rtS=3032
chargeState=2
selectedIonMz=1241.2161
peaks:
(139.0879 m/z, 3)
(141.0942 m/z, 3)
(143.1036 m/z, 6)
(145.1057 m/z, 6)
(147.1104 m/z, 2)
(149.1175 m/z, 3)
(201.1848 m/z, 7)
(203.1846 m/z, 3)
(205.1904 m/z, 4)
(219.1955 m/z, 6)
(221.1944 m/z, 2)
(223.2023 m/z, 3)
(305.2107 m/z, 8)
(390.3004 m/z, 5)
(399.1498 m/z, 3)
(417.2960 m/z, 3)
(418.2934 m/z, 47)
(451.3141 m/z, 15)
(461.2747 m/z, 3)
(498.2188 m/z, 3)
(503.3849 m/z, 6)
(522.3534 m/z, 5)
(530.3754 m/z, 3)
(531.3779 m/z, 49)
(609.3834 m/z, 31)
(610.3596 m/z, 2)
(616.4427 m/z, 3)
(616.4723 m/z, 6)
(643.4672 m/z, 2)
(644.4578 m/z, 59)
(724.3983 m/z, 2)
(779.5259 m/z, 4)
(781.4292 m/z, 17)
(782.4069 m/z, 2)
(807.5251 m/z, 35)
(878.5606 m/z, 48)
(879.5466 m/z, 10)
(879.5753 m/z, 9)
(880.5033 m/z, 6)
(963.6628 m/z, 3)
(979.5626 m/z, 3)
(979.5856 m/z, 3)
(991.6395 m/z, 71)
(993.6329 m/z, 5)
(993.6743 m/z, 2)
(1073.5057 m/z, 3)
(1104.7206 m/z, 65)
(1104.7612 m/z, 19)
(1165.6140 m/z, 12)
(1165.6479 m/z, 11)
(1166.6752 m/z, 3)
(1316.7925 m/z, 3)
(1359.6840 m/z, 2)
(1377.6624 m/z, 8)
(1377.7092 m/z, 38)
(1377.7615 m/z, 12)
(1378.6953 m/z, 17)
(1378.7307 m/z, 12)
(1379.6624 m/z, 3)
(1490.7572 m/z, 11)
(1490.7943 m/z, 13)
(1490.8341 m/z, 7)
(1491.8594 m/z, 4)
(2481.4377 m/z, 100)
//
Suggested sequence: [iTRAQ8plex]-LLIYAILPDGEVVGDSAK[iTRAQ8plex] (very strong)
Formula: C100[13C]14H189N25[15N]2O33
Precursor error: -7.1 ppm
Backbone bonds with an ion: 15 of 17
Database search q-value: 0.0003
Organism: Felis catus
Neutral mass: 2480.418 Da
Stretches of unproven order: P8-D9, G10-E11
Peak assignments: y1 +K[iTRAQ8plex] 451.3141, y2 +A 522.3534, y3 +S 609.3834, y4 +D 724.3983, y5 +G 781.4292, y6 +V 880.5033, y7 +V 979.5626, y9 +GE 1165.6479, y11 +PD 1377.7092, y12 +L 1490.7943, b1 +[iTRAQ8plex]-L 418.2934, b2 +L 531.3779, b3 +I 644.4578, b4 +Y 807.5251, b5 +A 878.5606, b6 +I 991.6395, b7 +L 1104.7206, b9 +PD 1316.7925, y11-H2O 1359.6840, a1 390.3004, a2 503.3849, a3 616.4723, a4 779.5259, p 2481.4377, internal-PDGE 399.1498, internal-LIYA 461.2747, internal-PDGEV 498.2188, whole tag 305.2107

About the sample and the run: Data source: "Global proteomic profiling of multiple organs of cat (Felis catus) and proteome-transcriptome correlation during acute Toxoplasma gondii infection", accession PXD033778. The sample was sourced from Felis catus. Cats were orally infected with Toxoplasma gondii PRU cysts or given PBS, and six organs were harvested on day 7 post-infection. iTRAQ 8-plex proteomics compared infected and control cats in each organ. Experimental condition: time: 7 days post-infection. Proteins were cut into peptides with trypsin. Data were collected on TripleTOF 5600.